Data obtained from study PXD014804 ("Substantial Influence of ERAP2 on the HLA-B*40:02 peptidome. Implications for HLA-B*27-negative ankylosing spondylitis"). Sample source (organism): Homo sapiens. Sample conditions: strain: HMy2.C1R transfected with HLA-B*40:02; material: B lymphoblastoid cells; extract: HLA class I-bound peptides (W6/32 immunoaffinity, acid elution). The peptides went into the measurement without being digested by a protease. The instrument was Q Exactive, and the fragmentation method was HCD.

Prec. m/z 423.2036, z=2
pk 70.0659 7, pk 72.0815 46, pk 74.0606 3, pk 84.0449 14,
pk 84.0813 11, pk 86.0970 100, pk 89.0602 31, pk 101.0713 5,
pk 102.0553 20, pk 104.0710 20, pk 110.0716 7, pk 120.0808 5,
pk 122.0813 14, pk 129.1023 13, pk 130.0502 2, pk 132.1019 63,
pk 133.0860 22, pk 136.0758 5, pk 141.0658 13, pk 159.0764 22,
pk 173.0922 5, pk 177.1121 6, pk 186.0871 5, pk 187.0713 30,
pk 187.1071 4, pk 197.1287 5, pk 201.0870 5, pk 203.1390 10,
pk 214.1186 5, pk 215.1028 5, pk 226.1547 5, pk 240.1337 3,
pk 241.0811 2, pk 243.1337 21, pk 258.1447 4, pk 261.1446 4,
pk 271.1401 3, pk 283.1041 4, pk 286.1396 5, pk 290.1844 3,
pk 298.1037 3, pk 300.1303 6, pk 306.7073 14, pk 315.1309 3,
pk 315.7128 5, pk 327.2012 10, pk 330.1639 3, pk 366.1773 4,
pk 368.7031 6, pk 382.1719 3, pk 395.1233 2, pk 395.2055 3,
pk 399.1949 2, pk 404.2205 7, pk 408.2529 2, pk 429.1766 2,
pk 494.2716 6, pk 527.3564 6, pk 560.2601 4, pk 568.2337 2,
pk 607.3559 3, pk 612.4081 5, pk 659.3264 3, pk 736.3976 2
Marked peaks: 72.0815: Imm-V, 84.0449: Imm-E-H2O, 86.0970: Imm-L/I, 101.0713: Imm-Q, 102.0553: Imm-E, 132.1019: y1, 159.0764: a2, 186.0871: internal GQ, 187.0713: b2, 214.1186: internal VN, 243.1337: y2-H2O, 258.1447: a3, 261.1446: y2, 271.1401: internal VNG, 286.1396: b3, 300.1303: internal NGQ, 315.1309: internal GQE, 382.1719: b4-H2O, 568.2337: b6-NH3
Proposed sequence: GEVNGQEL (probable)
Elemental formula: C34H56N10O15
Backbone bonds with an ion: 4 of 7
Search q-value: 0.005
Observed mass: 844.393 Da